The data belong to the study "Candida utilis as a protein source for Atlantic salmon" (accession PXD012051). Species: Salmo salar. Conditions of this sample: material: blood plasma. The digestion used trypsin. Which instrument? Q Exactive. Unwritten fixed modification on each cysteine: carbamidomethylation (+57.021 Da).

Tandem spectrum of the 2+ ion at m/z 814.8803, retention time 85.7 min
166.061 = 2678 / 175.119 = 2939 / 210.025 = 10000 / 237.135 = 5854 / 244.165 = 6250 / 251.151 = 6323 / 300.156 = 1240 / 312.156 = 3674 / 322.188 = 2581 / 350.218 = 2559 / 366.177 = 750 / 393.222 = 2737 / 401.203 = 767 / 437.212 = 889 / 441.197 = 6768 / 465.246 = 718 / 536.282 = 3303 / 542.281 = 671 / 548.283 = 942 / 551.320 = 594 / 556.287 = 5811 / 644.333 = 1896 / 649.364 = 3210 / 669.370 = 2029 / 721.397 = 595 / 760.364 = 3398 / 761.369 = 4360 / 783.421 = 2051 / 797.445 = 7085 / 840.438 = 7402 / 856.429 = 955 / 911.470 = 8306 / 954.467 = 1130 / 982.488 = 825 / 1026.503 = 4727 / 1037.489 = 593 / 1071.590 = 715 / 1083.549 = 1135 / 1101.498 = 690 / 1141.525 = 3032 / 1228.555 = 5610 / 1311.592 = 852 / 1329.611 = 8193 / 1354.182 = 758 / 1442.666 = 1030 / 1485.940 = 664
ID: DAITSDDAGNIYAFR
ID confidence: high, 99%
Next best: none found
Elemental formula: C70H105N19O26; Calculated mass: 1627.7478 Da; Precursor mass error: -1.1 ppm; Share of listed intensity explained: 43%; Bond coverage: 13 of 14; Protein's organism: Salmo salar; Measured neutral mass: 1627.746 Da; Order not fixed by the main ion series: D1-A2
Fragment matches: y1 (175.12), y2 (322.19), y3 (393.22), y4 (556.29), y5 (669.37), y6 (783.42), y7 (840.44), y8 (911.47), y9 (1026.50), y10 (1141.53), y11 (1228.56), y12 (1329.61), y13 (1442.67), b3 (300.16), b4 (401.20), y12-H2O (1311.59)